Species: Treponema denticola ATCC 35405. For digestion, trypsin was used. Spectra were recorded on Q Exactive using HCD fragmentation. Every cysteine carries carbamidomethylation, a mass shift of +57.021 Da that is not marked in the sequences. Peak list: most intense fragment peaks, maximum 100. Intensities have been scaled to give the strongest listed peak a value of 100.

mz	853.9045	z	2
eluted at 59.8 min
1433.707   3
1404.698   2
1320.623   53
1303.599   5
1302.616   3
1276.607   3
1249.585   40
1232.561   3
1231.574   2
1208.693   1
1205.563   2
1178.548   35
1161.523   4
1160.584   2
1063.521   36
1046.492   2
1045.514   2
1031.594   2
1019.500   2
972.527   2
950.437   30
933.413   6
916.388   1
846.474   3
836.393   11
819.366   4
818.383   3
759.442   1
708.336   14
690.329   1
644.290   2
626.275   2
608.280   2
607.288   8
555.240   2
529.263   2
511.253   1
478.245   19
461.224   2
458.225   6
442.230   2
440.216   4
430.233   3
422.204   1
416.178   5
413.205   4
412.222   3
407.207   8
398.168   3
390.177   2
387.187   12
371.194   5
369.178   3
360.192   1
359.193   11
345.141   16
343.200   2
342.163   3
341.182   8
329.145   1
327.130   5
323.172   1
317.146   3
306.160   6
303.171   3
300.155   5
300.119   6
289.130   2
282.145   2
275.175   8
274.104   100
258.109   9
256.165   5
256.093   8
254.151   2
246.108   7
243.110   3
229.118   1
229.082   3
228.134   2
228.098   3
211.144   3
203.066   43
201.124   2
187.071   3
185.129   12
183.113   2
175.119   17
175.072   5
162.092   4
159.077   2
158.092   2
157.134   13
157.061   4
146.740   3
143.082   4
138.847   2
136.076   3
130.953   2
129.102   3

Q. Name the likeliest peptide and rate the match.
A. SDAIAADLNQTEATMR (secure, 99%)

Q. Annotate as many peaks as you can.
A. internal-AA 143.082 | internal-AI-CO 157.134 | y1-NH3 158.092 | internal-DA-CO 159.077 | a2 175.072 | y1 175.119 | internal-AI 185.129 | internal-DA 187.071 | internal-DL-CO 201.124 | b2 203.066 | internal-LN 228.134 | internal-DL 229.118 | internal-NQ 243.110 | a3 246.108 | b3-H2O 256.093 | internal-AIA 256.165 | internal-AAD 258.109 | b3 274.104 | y2-NH3 289.130 | internal-DAI 300.155 | y2 306.160 | a4 359.193 | b4-H2O 369.178 | internal-DAIA 371.194 | b4 387.187 | y3-NH3 390.177 | y3 407.207 | a5 430.233 | b5-H2O 440.216 | b5 458.225 | y4 478.245 | b6-H2O 511.253 | b6 529.263 | y5 607.288 | b7-H2O 626.275 | b7 644.290 | y6-H2O 690.329 | y6 708.336 | y7-H2O 818.383 | y7-NH3 819.366 | y7 836.393 | y8-NH3 933.413 | y8 950.437 | y9-H2O 1045.514 | y9-NH3 1046.492 | y9 1063.521 | y10-NH3 1161.523 | y10 1178.548 | y11-H2O 1231.574 | y11-NH3 1232.561 | y11 1249.585 | y12-H2O 1302.616 | y12-NH3 1303.599 | y12 1320.623 | y13 1433.707

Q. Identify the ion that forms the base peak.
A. The peak at m/z 274.104 comes from b3, that is, the first 3 residues (SDA), charge 1+.

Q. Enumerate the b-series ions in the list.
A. b2, b3, b4, b5, b6 and b7.